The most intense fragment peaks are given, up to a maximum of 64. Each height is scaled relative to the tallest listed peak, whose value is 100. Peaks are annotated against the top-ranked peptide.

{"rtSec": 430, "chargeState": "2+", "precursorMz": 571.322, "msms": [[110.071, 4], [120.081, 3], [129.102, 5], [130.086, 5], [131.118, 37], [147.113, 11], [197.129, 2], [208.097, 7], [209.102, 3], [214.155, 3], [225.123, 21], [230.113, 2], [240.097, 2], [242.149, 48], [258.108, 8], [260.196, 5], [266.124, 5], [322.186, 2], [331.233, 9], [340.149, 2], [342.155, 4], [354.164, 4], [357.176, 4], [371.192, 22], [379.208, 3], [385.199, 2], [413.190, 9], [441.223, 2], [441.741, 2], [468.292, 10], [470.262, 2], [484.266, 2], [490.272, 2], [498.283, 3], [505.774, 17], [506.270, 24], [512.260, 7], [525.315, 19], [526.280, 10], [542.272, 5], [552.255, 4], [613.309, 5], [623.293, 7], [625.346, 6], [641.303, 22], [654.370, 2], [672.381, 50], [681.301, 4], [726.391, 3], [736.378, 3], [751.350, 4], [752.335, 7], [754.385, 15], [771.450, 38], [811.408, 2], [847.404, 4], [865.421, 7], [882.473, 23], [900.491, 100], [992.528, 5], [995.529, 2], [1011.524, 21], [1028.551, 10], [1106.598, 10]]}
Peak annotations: y_1 +K 147.11 | y_2 +I 260.20 | y_3 +A 331.23 | y_4 +H 468.29 | y_5 +G 525.32 | y_6 +F 672.38 | y_7 +V 771.45 | y_8 +E 900.49 | y_9 +Q 1028.55 | b_2 +LQ 242.15 | b_3 +E 371.19 | b_4 +V 470.26 | b_7 +FGH 811.41 | b_9 +AI 995.53 | y_1-H2O 129.10 | y_1-NH3 130.09 | y_8-H2O 882.47 | y_8-H2O++ 441.74 | y_9-NH3 1011.52 | y_9-H2O++ 505.77 | y_9-NH3++ 506.27 | b_2-NH3 225.12 | b_3-NH3 354.16 | b_8-NH3 865.42 | a_2 214.16 | int HA 209.10 | int QE-CO 230.11 | int QE-H2O 240.10 | int QE 258.11 | int GHA 266.12 | int HAI 322.19 | int FGH 342.16 | int QEV 357.18 | int GHAI 379.21 | int FGHA 413.19 | int VFGH 441.22 | imm H 110.07 | imm F 120.08
Best hit: LQEVFGHAIK (0.99)
Mods: none
Formula: C53H84N14O14
Calculated mass: 1140.6291 Da
Backbone bonds with an ion: 9 of 9
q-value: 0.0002
Observed mass: 1140.629 Da
Residues whose order the peaks leave open: none

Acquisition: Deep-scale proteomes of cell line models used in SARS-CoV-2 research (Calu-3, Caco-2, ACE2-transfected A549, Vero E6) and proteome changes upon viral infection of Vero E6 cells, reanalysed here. Enzyme: trypsin. The measurements were made on Orbitrap Fusion Lumos.